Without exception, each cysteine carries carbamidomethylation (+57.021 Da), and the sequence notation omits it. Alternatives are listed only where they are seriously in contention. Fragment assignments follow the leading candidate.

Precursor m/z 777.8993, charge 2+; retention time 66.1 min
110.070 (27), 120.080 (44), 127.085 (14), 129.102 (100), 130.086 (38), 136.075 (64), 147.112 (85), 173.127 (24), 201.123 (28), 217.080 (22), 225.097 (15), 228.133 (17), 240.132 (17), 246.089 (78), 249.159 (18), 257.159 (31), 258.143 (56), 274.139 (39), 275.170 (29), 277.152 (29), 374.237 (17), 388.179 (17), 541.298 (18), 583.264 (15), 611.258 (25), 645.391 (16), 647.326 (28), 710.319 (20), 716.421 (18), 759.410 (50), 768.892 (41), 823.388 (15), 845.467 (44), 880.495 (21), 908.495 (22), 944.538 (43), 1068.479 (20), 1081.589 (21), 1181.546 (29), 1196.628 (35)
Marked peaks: {"y1-H2O": 129.102, "y1": 147.112, "b2": 246.089, "y2-NH3": 258.143, "y8": 845.467, "y9": 944.538, "precursor-H2O^2+": 768.892, "y1-NH3": 130.086, "y11": 1196.628, "y2-H2O": 257.159, "y2": 275.170, "b11": 1181.546, "imm(H)": 110.070, "b5": 611.258, "y10": 1081.589, "b6": 710.319, "b10": 1068.479, "y7": 716.421, "y10^2+": 541.298, "internal-NL": 228.133, "y3": 374.237, "y6": 645.391, "a5": 583.264}
Candidates, best first:
#1 MNLN[Deamidated]HVEATGLVQK, very strong
PTMs: deamidation on N4
Molecular formula: C66H111N19O22S
Calculated mass: 1553.7872 Da
Precursor mass error: -2.0 ppm
Explained intensity: 64%
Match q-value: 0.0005
Neutral mass: 1553.784 Da

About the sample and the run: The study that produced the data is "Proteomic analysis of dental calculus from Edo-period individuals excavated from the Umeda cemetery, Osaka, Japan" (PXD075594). Recorded for this sample: organism: Homo sapiens; material: dental calculus (archaeological). The sample was digested using trypsin. Instrument and fragmentation method: Q Exactive Plus, HCD.